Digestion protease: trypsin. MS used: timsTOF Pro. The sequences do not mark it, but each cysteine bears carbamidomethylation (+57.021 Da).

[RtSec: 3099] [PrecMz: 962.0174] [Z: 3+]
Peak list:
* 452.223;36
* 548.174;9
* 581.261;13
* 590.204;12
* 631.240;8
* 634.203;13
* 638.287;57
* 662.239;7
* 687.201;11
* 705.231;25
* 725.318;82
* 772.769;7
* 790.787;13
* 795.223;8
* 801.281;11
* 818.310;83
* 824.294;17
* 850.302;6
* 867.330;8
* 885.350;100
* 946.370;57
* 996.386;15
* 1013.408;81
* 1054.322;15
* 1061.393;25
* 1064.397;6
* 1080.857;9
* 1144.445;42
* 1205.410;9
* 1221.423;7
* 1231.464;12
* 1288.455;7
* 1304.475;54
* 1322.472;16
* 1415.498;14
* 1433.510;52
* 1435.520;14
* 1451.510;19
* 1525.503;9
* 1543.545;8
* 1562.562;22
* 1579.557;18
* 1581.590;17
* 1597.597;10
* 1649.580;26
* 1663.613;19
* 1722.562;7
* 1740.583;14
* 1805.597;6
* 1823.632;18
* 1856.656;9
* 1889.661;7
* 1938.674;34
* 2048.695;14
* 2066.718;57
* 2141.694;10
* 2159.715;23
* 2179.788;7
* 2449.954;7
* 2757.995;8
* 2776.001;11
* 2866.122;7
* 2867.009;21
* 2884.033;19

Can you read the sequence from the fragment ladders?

For the precursor at m/z 962.0174 in charge state 3+, the neutral mass is 2883.030 Da.

y ladder, read from the C-terminal end, beginning with water plus a proton (19.018):
y(n) 452.223: +433.205 = a gap, left open
y(n) 581.261: +129.038 = E
y(n) 638.287: +57.026 = G
y(n) 725.318: +87.031 = S
y(n) 885.350: +160.032 = C(+57.02)
y(n) 1013.408: +128.058 = Q
y(n) 1144.445: +131.037 = M
y(n) 1304.475: +160.030 = C(+57.02)
y(n) 1433.510: +129.035 = E
y(n) 1562.562: +129.052 = E
y(n) 1663.613: +101.051 = T
y(n) 1823.632: +160.019 = C(+57.02)
y(n) 1938.674: +115.042 = D
y(n) 2066.718: +128.044 = Q
y(n) 2179.788: +113.070 = L/I
MH+ minus the last y ion: 704.25 = a gap, left open

b fragments, read from the N-terminus, starting with one proton (1.007):
b(n) 590.204: +589.197 = a gap, left open
b(n) 705.231: +115.027 = D
b(n) 818.310: +113.079 = L/I
b(n) 946.370: +128.060 = Q
b(n) 1061.393: +115.023 = D
b(n) 1221.423: +160.030 = C(+57.02)
b(n) 1322.472: +101.049 = T
b(n) 1451.510: +129.038 = E
b(n) 1740.583: +289.073 = a gap consistent with C(+57.02) + E
b(n) 2159.715: +419.132 = a gap, left open

Partial sequence: [gap 589.197]DLQDCTEECMQCSGE[gap 433.205]. Each L may be isoleucine.

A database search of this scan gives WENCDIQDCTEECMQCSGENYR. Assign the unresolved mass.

- WENC(+57.02): calculated 589.195, observed 589.197
- NYR: calculated 433.207, observed 433.205
Its calculated mass is 2883.030 Da, and the precursor gives 2883.030.

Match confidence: 0.99
Peak assignments: 452.223 y3 | 581.261 y4 | 590.204 b4 | 638.287 y5 | 705.231 b5 | 725.318 y6 | 801.281 b6-NH3 | 818.310 b6 | 867.330 y7-H2O | 885.350 y7 | 946.370 b7 | 996.386 y8-NH3 | 1013.408 y8 | 1061.393 b8 | 1144.445 y9 | 1221.423 b9 | 1304.475 y10 | 1322.472 b10 | 1415.498 y11-H2O | 1433.510 y11 | 1451.510 b11 | 1562.562 y12 | 1663.613 y13 | 1722.562 b13-H2O | 1740.583 b13 | 1823.632 y14 | 1938.674 y15 | 2048.695 y16-H2O | 2066.718 y16 | 2141.694 b16-H2O | 2159.715 b16 | 2179.788 y17 | 2884.033 p